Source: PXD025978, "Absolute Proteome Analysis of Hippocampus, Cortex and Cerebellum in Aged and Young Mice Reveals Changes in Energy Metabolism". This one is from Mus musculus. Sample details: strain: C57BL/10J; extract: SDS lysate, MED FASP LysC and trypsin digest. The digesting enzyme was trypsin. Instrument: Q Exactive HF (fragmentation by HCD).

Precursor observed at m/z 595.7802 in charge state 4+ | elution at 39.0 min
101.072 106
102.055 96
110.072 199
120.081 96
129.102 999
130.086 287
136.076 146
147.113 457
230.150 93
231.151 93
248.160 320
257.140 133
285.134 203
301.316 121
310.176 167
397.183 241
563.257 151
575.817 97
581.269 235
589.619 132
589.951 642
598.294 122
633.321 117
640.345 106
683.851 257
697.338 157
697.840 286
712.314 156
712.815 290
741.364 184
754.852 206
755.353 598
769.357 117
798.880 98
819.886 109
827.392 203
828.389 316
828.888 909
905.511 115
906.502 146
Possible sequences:
1) EERPSQGDDSENSRLAAEVYK (prob. 0.90)
PTMs: none; Monoisotopic mass: 2379.0939 Da; Precursor mass error: -0.9 ppm; Matched intensity: 38%; Backbone bonds with an ion: 7 of 20; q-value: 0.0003; Source protein: Afadin (Afdn, Q9QZQ1); Protein positions: 184-204; Organism: Mus musculus; Precursor neutral mass: 2379.092 Da
Peak assignments:
101.072 106 imm(Q)
102.055 96 a1
110.072 199 unassigned
120.081 96 unassigned
129.102 999 y1-H2O
130.086 287 y1-NH3
136.076 146 imm(Y)
147.113 457 y1
230.150 93 unassigned
231.151 93 unassigned
248.160 320 unassigned
257.140 133 unassigned
285.134 203 unassigned
301.316 121 unassigned
310.176 167 y2
397.183 241 b3-H2O
563.257 151 unassigned
575.817 97 y10^2
581.269 235 b5-H2O
589.619 132 unassigned
589.951 642 unassigned
598.294 122 unassigned
633.321 117 unassigned
640.345 106 unassigned
683.851 257 y12^2
697.338 157 unassigned
697.840 286 unassigned
712.314 156 unassigned
712.815 290 unassigned
741.364 184 y13^2
754.852 206 unassigned
755.353 598 unassigned
769.357 117 unassigned
798.880 98 y14^2
819.886 109 unassigned
827.392 203 y15^2
828.389 316 unassigned
828.888 909 unassigned
905.511 115 unassigned
906.502 146 unassigned